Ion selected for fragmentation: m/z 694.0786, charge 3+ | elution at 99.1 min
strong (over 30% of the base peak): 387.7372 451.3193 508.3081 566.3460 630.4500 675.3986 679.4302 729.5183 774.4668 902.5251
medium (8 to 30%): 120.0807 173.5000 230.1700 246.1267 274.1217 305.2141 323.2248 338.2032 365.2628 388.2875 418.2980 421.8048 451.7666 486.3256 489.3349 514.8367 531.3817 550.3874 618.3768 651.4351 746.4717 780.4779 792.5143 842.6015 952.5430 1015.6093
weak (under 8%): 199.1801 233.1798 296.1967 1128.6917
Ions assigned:
246.1267,internal LC(cam)-CO
274.1217,internal LC(cam)
305.2141,tag ion
418.2980,b1
451.3193,y1
489.3349,b2
566.3460,y2
618.3768,b3
675.3986,b4
679.4302,y3
746.4717,a5
774.4668,b5
792.5143,y4
902.5251,b6
952.5430,y5
1015.6093,b7
1128.6917,b8
What it could be: {"(tmtpro)-LAEGVQLLC(cam)LIDK(tmtpro)": 0.90}
Formula: C81[13C]14H164N18[15N]4O26S
Precursor mass error: -5.7 ppm
Residues whose order the peaks leave open: none

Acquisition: Organism of origin: Rattus norvegicus. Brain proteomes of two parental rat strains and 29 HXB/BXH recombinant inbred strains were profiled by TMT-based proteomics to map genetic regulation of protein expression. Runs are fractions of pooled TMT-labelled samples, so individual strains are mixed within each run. The sample: material: whole brain. For digestion, trypsin was used. These are HCD spectra acquired on Orbitrap Fusion.